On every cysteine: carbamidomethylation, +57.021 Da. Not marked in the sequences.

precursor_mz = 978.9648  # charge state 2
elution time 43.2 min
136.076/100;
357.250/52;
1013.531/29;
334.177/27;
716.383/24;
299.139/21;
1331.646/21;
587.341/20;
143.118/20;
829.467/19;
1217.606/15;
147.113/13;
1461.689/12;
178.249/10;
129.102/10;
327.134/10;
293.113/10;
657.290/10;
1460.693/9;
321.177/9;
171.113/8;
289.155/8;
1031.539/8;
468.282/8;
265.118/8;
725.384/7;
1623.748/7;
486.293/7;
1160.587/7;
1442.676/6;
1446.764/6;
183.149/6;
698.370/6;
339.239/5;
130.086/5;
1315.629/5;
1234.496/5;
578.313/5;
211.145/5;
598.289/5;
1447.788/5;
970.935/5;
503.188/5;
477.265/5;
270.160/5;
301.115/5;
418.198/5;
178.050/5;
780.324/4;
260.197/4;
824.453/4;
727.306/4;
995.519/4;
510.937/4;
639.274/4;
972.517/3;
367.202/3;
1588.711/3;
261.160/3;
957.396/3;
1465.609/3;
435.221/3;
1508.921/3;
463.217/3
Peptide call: GLYYENGEW(ox)IETEPLK
Confidence: 90%
Molecular formula: C90H129N19O30
Calculated monoisotopic mass: 1955.9153 Da
Bond coverage: 14 of 15
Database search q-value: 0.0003
Residues the ladder does not order: G1-L2
Fragment matches: 136.076 imm Y; 357.250 y3+; 1013.531 y8-H2O+; 334.177 b3+; 716.383 y6+; 299.139 YY-CO internal; 1331.646 y11+; 587.341 y5+; 143.118 a2+; 829.467 y7+; 1217.606 y10+; 147.113 y1+; 1461.689 y12+ 13C; 129.102 y1-H2O+; 327.134 YY internal; 293.113 YE internal; 1460.693 y12+; 171.113 b2+; 1031.539 y8+; 468.282 y4-H2O+; 265.118 YE-CO internal; 1623.748 y13+; 486.293 y4+; 1160.587 y9+; 1442.676 y12-H2O+; 183.149 PL-CO internal; 698.370 y6-H2O+; 339.239 y3-H2O+; 130.086 y1-NH3+; 211.145 PL internal; 503.188 NGEW(ox) internal; 301.115 ENG internal; 780.324 b7-NH3+; 260.197 y2+

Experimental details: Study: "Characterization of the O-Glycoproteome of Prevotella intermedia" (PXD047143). The material is from Prevotella intermedia ATCC 25611 = DSM 20706. Experimental condition: strain: ATCC 25611. The digesting enzyme was trypsin. Data acquired on Orbitrap Fusion Lumos.